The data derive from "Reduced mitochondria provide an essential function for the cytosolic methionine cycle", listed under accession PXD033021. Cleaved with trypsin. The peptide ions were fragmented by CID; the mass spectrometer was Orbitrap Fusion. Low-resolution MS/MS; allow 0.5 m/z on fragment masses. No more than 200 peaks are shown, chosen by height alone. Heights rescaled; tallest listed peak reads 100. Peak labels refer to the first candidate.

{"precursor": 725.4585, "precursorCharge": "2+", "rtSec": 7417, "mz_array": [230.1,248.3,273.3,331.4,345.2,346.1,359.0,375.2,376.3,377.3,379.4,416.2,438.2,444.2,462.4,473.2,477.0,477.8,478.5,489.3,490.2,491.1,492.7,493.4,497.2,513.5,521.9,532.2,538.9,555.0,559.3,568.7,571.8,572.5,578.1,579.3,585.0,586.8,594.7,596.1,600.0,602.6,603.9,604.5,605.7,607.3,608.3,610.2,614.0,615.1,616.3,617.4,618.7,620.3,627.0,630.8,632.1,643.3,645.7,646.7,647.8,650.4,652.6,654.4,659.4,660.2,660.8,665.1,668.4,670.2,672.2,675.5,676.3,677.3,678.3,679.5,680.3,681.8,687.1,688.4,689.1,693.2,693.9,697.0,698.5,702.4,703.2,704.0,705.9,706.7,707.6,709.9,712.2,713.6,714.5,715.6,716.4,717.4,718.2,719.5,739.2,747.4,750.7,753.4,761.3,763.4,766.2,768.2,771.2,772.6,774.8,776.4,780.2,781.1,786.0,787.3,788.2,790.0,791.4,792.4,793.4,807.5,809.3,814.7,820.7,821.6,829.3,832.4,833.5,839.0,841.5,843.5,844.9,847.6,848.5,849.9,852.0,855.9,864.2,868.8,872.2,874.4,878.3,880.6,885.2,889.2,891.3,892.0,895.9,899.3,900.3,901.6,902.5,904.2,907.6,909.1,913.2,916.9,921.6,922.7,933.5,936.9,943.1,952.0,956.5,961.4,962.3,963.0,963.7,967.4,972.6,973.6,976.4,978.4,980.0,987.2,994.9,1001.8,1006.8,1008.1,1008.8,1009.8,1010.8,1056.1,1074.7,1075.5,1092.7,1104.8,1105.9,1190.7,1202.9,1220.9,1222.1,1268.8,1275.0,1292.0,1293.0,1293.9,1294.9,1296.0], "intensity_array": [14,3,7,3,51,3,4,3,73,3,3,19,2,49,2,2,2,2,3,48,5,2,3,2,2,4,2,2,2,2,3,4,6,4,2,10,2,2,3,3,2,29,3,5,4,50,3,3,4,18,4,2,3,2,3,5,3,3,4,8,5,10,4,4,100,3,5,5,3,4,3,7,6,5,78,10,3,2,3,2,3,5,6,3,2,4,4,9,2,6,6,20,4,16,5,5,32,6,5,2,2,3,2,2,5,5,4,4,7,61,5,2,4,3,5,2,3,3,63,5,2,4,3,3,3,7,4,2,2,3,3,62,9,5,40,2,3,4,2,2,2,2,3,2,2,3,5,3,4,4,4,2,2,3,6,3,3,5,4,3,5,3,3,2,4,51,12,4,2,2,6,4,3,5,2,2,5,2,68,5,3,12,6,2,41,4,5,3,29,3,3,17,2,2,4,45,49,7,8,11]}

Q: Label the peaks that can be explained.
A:
376.3 y1
489.3 y2
602.6 y3
659.4 y4
772.6 y5
843.5 y6
1006.8 y7
1105.9 y8
345.2 b1
444.2 b2
607.3 b3
678.3 b4
791.4 b5
848.5 b6
961.4 b7
1074.7 b8
416.2 a2
579.3 a3
650.4 a4
716.4 parent-H2O²⁺
377.3 y1+i
490.2 y2+i
608.3 b3+i
679.5 b4+i
792.4 b5+i
962.3 b7+i

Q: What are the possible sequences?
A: (tmt)-DVYALGLIK(tmt)
Chance of being right: 99%

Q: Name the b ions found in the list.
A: b1, b2, b3, b4, b5, b6, b7 and b8.

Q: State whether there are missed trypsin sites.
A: Missed sites: 0.

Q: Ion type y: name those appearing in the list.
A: y1, y2, y3, y4, y5, y6, y7 and y8.

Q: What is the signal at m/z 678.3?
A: What appears at m/z 678.3 is b4, namely the first 4 residues (DVYA), charge 1+.